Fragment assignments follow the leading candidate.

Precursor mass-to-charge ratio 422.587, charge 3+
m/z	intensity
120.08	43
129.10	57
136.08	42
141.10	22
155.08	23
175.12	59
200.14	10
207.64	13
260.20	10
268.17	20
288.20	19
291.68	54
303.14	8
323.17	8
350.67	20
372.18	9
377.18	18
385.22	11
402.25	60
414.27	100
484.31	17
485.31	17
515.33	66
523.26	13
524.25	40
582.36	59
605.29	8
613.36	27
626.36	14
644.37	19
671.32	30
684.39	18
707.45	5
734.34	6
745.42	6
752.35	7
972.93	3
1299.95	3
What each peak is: y2 +IK at 260.20, y4 +PG at 414.27, y4^2 at 207.64, y5 +A at 485.31, y6 +P at 582.36, y6^2 at 291.68, b4 at 484.31, b5 +E at 613.36, b6 +A at 684.39, y1-H2O at 129.10, int PGI at 268.17, int PAPG at 323.17, int IEE at 372.18
Proposed peptides: {"KIIEEAPAPGIK": "firm"}
PTMs: none; Elemental formula: C58H100N14O17; Calculated mass: 1264.7391 Da; Share of listed intensity explained: 42%; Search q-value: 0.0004; Protein: Methylcrotonoyl-CoA carboxylase subunit alpha, mitochondrial (MCCC1, Q96RQ3); Position in protein: 284-295; Measured neutral mass: 1264.739 Da; Cleavage: one end was not made by the enzyme

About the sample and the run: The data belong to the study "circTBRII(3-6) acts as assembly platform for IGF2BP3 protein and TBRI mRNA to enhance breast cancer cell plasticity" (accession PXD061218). Sample species: Homo sapiens. Conditions of this sample: strain: MDA-MB-231; material: cell lysate; extract: RNA pull-down with biotinylated antisense probe, on-bead tryptic digest. Proteolysis was carried out with trypsin. The measurements used Orbitrap Exploris 480 as the mass spectrometer and HCD for fragmentation.